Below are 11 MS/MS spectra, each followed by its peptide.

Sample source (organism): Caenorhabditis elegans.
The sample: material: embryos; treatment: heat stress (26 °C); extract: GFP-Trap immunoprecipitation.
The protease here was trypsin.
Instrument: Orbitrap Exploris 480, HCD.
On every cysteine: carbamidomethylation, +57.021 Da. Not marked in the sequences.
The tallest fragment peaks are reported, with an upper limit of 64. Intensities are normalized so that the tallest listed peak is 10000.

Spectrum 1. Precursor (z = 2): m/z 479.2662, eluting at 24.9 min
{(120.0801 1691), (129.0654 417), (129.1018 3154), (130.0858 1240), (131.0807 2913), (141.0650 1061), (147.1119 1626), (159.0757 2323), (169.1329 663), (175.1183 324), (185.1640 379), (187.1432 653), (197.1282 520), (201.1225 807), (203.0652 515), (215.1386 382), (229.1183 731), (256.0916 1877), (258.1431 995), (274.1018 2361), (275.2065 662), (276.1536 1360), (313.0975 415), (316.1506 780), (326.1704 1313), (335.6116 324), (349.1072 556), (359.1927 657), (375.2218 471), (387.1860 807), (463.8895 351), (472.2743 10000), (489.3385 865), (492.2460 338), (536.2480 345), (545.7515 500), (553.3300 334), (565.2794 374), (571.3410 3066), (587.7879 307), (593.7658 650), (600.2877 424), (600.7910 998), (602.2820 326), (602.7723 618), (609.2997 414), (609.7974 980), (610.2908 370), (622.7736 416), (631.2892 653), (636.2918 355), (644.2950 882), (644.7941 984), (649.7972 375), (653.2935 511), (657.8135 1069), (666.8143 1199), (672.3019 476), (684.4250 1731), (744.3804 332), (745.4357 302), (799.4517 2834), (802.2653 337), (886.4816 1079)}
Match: ASDLVPVEK
Confidence: 99%
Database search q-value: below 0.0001
Ion assignments: 129.1018 -> y1-H2O; 130.0858 -> y1-NH3; 131.0807 -> a2; 141.0650 -> b2-H2O; 147.1119 -> y1; 159.0757 -> b2; 169.1329 -> int VP-CO; 197.1282 -> int VP; 201.1225 -> int DL-CO; 203.0652 -> int SD; 229.1183 -> int DL; 256.0916 -> b3-H2O; 258.1431 -> y2-H2O; 274.1018 -> b3; 276.1536 -> y2; 316.1506 -> int SDL; 326.1704 -> int PVE; 359.1927 -> a4; 375.2218 -> y3; 387.1860 -> b4; 472.2743 -> y4; 553.3300 -> y5-H2O; 571.3410 -> y5; 684.4250 -> y6; 799.4517 -> y7; 886.4816 -> y8

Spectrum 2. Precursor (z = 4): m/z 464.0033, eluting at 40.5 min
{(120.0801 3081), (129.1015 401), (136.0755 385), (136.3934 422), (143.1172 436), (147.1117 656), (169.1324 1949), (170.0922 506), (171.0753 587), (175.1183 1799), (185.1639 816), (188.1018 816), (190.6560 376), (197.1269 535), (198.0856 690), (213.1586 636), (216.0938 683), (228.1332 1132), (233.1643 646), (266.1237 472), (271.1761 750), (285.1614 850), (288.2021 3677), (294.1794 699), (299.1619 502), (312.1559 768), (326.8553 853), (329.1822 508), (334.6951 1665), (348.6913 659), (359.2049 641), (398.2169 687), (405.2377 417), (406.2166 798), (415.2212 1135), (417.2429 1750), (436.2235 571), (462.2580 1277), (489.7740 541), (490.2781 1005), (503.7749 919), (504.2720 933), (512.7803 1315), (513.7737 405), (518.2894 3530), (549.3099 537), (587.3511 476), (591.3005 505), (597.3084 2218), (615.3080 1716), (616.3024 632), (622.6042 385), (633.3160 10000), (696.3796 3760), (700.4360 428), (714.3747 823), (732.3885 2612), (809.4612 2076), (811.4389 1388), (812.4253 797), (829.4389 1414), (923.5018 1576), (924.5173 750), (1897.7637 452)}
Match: FLHQAVLNTPVDTEIR
Confidence: 99%
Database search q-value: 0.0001
Ion assignments: 120.0801 -> Imm-F; 169.1324 -> int PV-CO; 175.1183 -> y1; 185.1639 -> int VL-CO; 197.1269 -> int PV; 213.1586 -> int VL; 228.1332 -> int LN; 233.1643 -> a2; 266.1237 -> int HQ; 271.1761 -> y2-NH3; 288.2021 -> y2; 299.1619 -> b5++; 312.1559 -> int PVD; 329.1822 -> int LNT; 348.6913 -> b6++; 398.2169 -> b3; 405.2377 -> b7++; 406.2166 -> y7-H2O++; 415.2212 -> y7++; 417.2429 -> y3; 462.2580 -> b8++; 503.7749 -> b9-H2O++; 504.2720 -> b9-NH3++; 512.7803 -> b9++; 518.2894 -> y4; 597.3084 -> b5; 615.3080 -> y5-H2O; 633.3160 -> y5; 696.3796 -> b6; 714.3747 -> y6-H2O; 732.3885 -> y6; 809.4612 -> b7; 811.4389 -> y7-H2O; 812.4253 -> y7-NH3; 829.4389 -> y7; 923.5018 -> b8

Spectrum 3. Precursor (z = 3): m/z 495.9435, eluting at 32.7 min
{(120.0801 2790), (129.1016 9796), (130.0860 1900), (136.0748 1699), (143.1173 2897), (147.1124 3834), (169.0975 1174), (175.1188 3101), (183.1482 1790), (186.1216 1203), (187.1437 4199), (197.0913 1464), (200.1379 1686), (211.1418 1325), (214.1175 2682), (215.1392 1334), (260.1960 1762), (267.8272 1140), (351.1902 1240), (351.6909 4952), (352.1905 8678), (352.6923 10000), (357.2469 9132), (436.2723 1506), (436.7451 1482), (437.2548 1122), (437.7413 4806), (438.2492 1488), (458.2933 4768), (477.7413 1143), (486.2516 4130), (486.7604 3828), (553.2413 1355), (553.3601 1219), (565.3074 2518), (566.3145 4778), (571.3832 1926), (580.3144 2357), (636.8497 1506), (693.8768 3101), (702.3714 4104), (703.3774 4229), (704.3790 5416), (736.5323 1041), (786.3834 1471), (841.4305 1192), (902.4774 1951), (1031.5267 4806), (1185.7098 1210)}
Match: VNLKESDELTPLK
Confidence: 99%
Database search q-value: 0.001
Ion assignments: 129.1016 -> y1-H2O; 130.0860 -> y1-NH3; 147.1124 -> y1; 186.1216 -> a2; 197.0913 -> b2-NH3; 214.1175 -> b2; 260.1960 -> y2; 357.2469 -> y3; 458.2933 -> y4; 553.3601 -> y5-H2O; 571.3832 -> y5; 580.3144 -> y10++; 636.8497 -> y11++; 693.8768 -> y12++; 902.4774 -> y8; 1031.5267 -> y9

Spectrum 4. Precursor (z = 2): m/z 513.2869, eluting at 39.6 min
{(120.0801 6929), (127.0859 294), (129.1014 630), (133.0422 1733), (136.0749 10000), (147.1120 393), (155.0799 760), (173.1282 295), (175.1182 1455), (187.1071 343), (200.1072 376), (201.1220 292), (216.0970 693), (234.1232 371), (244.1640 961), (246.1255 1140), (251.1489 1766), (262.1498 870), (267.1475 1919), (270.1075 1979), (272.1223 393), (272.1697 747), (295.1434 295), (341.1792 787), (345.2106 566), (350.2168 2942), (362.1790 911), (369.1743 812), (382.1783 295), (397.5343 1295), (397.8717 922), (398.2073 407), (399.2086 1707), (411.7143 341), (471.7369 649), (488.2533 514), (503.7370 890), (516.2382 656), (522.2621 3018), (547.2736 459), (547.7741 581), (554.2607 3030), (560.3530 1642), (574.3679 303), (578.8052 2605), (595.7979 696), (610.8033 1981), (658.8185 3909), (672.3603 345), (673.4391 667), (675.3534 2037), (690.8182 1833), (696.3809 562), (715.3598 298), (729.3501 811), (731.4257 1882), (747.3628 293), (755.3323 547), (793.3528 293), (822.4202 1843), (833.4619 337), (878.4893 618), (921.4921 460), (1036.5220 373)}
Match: FFSSIVTPK
Confidence: 99%
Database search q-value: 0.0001
Ion assignments: 120.0801 -> Imm-F; 129.1014 -> y1-H2O; 147.1120 -> y1; 244.1640 -> y2; 267.1475 -> a2; 295.1434 -> b2; 345.2106 -> y3; 382.1783 -> b3; 731.4257 -> y7; 878.4893 -> y8

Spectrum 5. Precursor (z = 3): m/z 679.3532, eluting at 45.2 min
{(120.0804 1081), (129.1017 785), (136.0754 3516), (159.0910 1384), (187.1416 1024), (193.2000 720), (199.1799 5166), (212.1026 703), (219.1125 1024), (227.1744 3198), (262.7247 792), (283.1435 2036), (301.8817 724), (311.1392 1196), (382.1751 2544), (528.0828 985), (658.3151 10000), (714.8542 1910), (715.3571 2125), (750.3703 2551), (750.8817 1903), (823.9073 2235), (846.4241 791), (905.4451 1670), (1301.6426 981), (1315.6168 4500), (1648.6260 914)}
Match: LLYFALPNEEQKETQGR
Confidence: 90%
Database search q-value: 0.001
Ion assignments: 120.0804 -> Imm-F; 136.0754 -> Imm-Y; 199.1799 -> a2; 212.1026 -> int PN; 219.1125 -> int FA; 227.1744 -> b2; 283.1435 -> int YF-CO; 311.1392 -> int YF; 382.1751 -> int YFA; 658.3151 -> y11++; 714.8542 -> y12++; 715.3571 -> y12++ 13C; 750.3703 -> y13++; 823.9073 -> y14++; 905.4451 -> y15++; 1301.6426 -> b11-NH3; 1315.6168 -> y11

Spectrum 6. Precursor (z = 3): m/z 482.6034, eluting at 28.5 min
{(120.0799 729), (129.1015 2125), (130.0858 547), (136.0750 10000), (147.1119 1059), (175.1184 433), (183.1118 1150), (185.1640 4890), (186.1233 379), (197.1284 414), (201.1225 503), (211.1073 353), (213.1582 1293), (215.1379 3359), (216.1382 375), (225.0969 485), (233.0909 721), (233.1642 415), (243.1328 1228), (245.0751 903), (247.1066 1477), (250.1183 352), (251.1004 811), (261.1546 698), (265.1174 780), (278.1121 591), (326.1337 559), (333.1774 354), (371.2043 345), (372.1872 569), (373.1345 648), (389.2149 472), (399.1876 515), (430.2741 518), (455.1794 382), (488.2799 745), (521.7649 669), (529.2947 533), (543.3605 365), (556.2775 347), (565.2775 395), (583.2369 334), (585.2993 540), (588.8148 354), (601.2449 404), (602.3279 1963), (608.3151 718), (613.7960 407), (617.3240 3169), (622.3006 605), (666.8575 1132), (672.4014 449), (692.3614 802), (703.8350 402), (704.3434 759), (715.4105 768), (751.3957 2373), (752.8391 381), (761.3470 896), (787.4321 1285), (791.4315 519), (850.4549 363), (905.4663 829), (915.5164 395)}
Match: IVGSSSKDELAALR
Confidence: 99%
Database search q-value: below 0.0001
Ion assignments: 175.1184 -> y1; 185.1640 -> a2; 213.1582 -> b2; 430.2741 -> y4; 543.3605 -> y5; 588.8148 -> y11++; 608.3151 -> y12-H2O++; 617.3240 -> y12++; 666.8575 -> y13++; 672.4014 -> y6; 787.4321 -> y7; 915.5164 -> y8

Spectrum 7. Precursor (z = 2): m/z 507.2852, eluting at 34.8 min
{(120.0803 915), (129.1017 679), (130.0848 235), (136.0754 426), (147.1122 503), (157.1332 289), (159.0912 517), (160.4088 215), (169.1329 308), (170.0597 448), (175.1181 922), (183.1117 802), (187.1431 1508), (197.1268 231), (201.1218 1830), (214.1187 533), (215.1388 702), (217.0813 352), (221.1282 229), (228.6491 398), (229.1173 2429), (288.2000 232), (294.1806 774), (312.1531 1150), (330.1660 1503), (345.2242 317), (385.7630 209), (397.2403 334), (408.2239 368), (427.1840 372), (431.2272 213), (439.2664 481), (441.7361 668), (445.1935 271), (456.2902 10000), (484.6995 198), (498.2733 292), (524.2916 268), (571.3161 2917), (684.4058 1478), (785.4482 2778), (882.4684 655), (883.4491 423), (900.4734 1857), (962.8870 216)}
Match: LDTLDPALR
Confidence: 99%
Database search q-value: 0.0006
Ion assignments: 175.1181 -> y1; 187.1431 -> int TL-CO; 197.1268 -> int TL-H2O; 201.1218 -> a2; 215.1388 -> int TL; 217.0813 -> int DT; 228.6491 -> y4++; 229.1173 -> b2; 288.2000 -> y2; 312.1531 -> b3-H2O; 330.1660 -> b3; 439.2664 -> y4-NH3; 441.7361 -> y8-H2O++; 445.1935 -> int DTLD; 456.2902 -> y4; 498.2733 -> prec-H2O++; 571.3161 -> y5; 684.4058 -> y6; 785.4482 -> y7; 882.4684 -> y8-H2O; 883.4491 -> y8-NH3; 900.4734 -> y8

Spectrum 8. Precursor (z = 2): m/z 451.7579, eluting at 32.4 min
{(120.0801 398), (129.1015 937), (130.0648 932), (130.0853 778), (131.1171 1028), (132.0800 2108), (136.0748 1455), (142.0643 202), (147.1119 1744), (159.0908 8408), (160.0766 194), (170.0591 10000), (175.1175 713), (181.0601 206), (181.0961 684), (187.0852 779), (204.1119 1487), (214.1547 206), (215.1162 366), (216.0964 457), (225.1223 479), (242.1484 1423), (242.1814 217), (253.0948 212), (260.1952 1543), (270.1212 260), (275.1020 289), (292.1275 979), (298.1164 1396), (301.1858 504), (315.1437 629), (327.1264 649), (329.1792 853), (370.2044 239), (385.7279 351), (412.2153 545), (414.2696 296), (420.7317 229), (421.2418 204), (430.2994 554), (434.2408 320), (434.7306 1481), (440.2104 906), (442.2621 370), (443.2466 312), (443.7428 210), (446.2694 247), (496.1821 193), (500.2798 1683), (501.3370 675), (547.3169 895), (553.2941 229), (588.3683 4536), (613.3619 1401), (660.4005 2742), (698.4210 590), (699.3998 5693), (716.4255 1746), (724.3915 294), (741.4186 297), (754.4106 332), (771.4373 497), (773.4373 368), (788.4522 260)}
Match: WQSAGLLK
Confidence: 99%
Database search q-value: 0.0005
Ion assignments: 129.1015 -> y1-H2O; 130.0853 -> y1-NH3; 147.1119 -> y1; 159.0908 -> Imm-W; 216.0964 -> int QS; 242.1484 -> int AGL; 260.1952 -> y2; 298.1164 -> b2-NH3; 315.1437 -> b2; 329.1792 -> int SAGL; 430.2994 -> y4; 443.2466 -> prec-NH3++; 501.3370 -> y5; 588.3683 -> y6; 698.4210 -> y7-H2O; 699.3998 -> y7-NH3; 716.4255 -> y7

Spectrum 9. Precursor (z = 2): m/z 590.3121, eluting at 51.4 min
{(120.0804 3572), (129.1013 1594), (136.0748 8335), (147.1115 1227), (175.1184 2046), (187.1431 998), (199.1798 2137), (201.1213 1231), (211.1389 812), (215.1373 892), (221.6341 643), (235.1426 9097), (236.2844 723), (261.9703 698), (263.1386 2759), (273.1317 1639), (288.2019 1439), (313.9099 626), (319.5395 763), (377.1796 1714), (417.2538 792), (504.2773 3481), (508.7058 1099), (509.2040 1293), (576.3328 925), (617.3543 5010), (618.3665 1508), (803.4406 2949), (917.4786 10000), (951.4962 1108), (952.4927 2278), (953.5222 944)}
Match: YVNWLSEIR
Confidence: 99%
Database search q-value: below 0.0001
Ion assignments: 136.0748 -> Imm-Y; 175.1184 -> y1; 201.1213 -> int LS; 235.1426 -> a2; 263.1386 -> b2; 288.2019 -> y2; 377.1796 -> b3; 504.2773 -> y4; 617.3543 -> y5; 803.4406 -> y6; 917.4786 -> y7

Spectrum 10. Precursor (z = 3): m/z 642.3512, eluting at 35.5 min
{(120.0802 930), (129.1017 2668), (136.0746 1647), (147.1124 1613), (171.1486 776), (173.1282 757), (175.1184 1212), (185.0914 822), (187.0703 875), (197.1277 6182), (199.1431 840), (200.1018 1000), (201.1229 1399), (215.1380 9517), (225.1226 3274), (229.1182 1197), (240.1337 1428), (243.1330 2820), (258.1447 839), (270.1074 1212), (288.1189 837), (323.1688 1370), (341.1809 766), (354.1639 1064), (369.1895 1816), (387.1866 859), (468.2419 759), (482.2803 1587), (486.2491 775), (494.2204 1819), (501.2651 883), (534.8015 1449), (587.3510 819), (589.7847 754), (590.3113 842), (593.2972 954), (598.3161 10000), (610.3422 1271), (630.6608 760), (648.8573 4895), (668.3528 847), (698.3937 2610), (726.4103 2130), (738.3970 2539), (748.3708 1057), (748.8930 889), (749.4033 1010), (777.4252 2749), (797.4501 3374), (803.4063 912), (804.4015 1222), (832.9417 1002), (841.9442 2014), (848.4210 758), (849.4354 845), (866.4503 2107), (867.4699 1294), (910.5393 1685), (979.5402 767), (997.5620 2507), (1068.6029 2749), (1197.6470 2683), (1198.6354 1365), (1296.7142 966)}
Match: ELEGTVVEASLAKPPQEK
Confidence: 90%
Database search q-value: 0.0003
Ion assignments: 129.1017 -> y1-H2O; 147.1124 -> y1; 171.1486 -> int VV-CO; 173.1282 -> int TV-CO; 187.0703 -> int EG; 199.1431 -> int VV; 201.1229 -> int TV; 215.1380 -> a2; 225.1226 -> b2-H2O; 229.1182 -> int VE; 243.1330 -> b2; 258.1447 -> y2-H2O; 270.1074 -> int EGT-H2O; 288.1189 -> int EGT; 323.1688 -> int PPQ; 354.1639 -> b3-H2O; 387.1866 -> y3-NH3; 501.2651 -> y4; 534.8015 -> y10++; 590.3113 -> y11-H2O++; 598.3161 -> y5; 648.8573 -> y12++; 698.3937 -> y13++; 726.4103 -> y6; 777.4252 -> y15++; 797.4501 -> y7; 832.9417 -> y16-H2O++; 841.9442 -> y16++; 910.5393 -> y8; 979.5402 -> y9-H2O; 997.5620 -> y9; 1068.6029 -> y10; 1197.6470 -> y11; 1296.7142 -> y12

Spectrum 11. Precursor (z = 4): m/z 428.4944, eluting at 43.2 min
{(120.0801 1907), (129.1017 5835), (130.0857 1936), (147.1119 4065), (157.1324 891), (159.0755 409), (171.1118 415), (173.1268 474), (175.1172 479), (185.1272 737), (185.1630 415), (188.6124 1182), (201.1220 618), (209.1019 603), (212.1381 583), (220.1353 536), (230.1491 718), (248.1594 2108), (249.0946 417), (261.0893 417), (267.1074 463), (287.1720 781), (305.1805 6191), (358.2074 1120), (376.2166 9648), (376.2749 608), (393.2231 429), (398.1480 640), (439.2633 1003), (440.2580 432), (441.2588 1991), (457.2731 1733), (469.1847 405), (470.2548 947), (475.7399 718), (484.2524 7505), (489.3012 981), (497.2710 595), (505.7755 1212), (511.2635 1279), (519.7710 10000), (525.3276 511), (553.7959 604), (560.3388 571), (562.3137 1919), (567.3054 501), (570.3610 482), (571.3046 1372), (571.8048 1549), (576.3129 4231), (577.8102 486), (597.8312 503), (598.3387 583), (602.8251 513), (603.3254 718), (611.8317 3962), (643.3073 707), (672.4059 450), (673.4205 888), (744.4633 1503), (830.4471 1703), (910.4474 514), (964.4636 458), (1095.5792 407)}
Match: KIQSLMEHALAIAGTK
Confidence: 99%
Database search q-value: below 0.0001
Ion assignments: 129.1017 -> y1-H2O; 130.0857 -> y1-NH3; 147.1119 -> y1; 157.1324 -> int AL-CO; 159.0755 -> int GT; 173.1268 -> int SL-CO; 185.1272 -> int AL; 188.6124 -> y4++; 201.1220 -> int SL; 209.1019 -> int HA; 220.1353 -> b4-H2O++; 230.1491 -> y2-H2O; 248.1594 -> y2; 249.0946 -> int EH-H2O; 261.0893 -> int ME; 267.1074 -> int EH; 287.1720 -> y3-H2O; 305.1805 -> y3; 358.2074 -> y4-H2O; 376.2166 -> y4; 393.2231 -> int HALA; 398.1480 -> int MEH; 439.2633 -> b4-H2O; 441.2588 -> y9++; 457.2731 -> b4; 469.1847 -> int MEHA; 475.7399 -> b8-NH3++; 484.2524 -> b8++; 489.3012 -> y5; 497.2710 -> y10-NH3++; 511.2635 -> b9-NH3++; 519.7710 -> b9++; 560.3388 -> y6; 567.3054 -> b10-H2O++; 570.3610 -> b5; 571.3046 -> y11++; 571.8048 -> y11++ 13C; 576.3129 -> b10++; 602.8251 -> b11-H2O++; 603.3254 -> b11-H2O++ 13C; 611.8317 -> b11++; 673.4205 -> y7; 744.4633 -> y8; 830.4471 -> b7